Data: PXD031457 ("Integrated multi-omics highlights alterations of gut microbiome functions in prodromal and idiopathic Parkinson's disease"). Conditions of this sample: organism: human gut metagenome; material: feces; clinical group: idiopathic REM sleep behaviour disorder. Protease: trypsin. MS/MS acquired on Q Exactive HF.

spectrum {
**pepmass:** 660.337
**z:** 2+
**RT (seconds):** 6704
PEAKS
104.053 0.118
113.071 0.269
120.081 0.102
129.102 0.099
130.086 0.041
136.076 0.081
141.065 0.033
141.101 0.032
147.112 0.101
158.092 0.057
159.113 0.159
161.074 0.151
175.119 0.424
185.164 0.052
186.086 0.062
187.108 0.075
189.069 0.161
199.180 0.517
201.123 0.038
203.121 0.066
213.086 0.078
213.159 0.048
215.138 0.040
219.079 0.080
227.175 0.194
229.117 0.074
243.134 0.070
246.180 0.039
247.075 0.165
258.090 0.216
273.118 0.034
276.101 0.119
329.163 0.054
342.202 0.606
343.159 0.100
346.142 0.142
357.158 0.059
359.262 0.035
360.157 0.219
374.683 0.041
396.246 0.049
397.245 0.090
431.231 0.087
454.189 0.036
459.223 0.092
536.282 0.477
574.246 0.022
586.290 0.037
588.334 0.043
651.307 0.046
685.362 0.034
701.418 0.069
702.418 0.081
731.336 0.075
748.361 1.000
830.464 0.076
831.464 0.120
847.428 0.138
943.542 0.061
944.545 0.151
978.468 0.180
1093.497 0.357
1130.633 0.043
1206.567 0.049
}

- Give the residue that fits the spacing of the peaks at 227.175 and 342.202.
  A gap of 115.027 fits aspartate (D), residue mass 115.027.

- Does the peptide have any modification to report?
  Negative.

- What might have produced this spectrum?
  #1 ILDMVPDFVDR: 0.99

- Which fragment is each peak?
  y6 748.361, b3 342.202, a2 199.180, y4 536.282, y1 175.119, y9 1093.497, internal-LDM 360.157, b2 227.175, y8 978.468, internal-DM 247.075, internal-DMV 346.142, y7 847.428, imm(M) 104.053, imm(F) 120.081, internal-LDMV 459.223, internal-DM-28 219.079, internal-PD 213.086, y6-17 731.336, internal-LD 229.117, y1-17 158.092, y10 1206.567, y5 651.307, y6^2+ 374.683, internal-LD-28 201.123, y2-17 273.118, internal-PDFVD 574.246
Likely co-fragmented peptide: GMSVLELNDLVK/2 at m/z 659.36, with y1 147.112, b2 189.069, y2 246.180, b3 276.101, y3 359.262, y5 588.334, y6 701.418, y7 830.464, y8 943.542